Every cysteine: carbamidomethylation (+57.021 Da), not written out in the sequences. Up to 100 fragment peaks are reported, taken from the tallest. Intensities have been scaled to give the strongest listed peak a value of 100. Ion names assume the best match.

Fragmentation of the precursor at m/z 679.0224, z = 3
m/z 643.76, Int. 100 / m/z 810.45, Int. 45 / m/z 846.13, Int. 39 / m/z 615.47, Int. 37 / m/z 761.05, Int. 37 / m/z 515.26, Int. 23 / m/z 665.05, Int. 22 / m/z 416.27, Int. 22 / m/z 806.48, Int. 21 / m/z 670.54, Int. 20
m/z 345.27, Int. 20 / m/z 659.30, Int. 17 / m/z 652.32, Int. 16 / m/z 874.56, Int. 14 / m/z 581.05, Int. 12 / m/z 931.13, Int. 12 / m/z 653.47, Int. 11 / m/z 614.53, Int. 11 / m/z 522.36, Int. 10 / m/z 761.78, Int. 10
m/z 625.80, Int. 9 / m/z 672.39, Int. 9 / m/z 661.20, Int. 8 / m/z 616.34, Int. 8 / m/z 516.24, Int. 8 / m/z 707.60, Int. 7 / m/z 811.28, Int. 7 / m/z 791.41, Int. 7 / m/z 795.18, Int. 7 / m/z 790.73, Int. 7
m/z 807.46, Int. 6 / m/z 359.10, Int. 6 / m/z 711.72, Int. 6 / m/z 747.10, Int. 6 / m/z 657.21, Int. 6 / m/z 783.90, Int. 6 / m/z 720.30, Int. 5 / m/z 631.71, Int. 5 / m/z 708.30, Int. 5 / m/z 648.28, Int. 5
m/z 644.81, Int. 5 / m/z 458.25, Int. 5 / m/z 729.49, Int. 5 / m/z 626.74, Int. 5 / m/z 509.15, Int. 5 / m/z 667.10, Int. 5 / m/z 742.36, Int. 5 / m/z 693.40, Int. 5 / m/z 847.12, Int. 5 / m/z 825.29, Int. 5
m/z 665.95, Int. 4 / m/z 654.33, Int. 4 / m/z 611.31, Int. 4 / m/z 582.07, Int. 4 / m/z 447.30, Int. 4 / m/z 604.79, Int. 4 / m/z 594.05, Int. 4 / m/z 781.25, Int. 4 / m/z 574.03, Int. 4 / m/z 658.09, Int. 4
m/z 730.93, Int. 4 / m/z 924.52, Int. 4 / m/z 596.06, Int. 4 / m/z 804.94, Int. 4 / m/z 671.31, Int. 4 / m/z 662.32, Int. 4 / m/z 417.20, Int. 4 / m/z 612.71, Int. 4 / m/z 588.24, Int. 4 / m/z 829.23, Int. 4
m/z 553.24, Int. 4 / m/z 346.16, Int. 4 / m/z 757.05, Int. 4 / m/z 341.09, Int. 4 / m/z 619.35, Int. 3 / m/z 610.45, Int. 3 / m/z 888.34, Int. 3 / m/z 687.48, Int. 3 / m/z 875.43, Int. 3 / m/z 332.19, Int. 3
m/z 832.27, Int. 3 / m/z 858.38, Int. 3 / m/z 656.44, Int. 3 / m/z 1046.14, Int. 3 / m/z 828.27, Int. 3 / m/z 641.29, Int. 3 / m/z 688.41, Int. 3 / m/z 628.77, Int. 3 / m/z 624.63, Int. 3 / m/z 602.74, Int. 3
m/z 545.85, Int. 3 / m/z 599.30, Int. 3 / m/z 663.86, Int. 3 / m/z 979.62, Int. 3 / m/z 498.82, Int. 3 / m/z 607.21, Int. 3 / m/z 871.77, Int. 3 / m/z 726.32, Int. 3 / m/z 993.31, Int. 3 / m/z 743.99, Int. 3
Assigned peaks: y3 345.27 | y4 416.27 | y4 isotope 417.20 | b4 447.30 | y5 515.26 | y5 isotope 516.24 | y10^2 522.36 | y6 614.53 | y12^2 615.47 | y13^2 665.05 | y7 729.49 | b14^2 761.05 | b7 806.48 | b7 isotope 807.46 | b15^2 810.45 | b16^2 846.13 | b17^2 874.56 | b18^2 931.13
Peptide call: LFGEFLVN(deam)AQGEDVVAGIR
Certainty: medium, 75%
Close rivals: LFGEFLVNAQ(deam)GEDVVAGIR - very low, 20%
Localization is not certain.
Observed mass: 2034.045 Da

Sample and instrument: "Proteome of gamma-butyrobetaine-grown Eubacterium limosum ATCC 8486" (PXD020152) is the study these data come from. Sampled organism(s): Eubacterium limosum. Proteins were digested with trypsin. Data were collected on Orbitrap Fusion. Fragment m/z values are accurate only to about 0.5.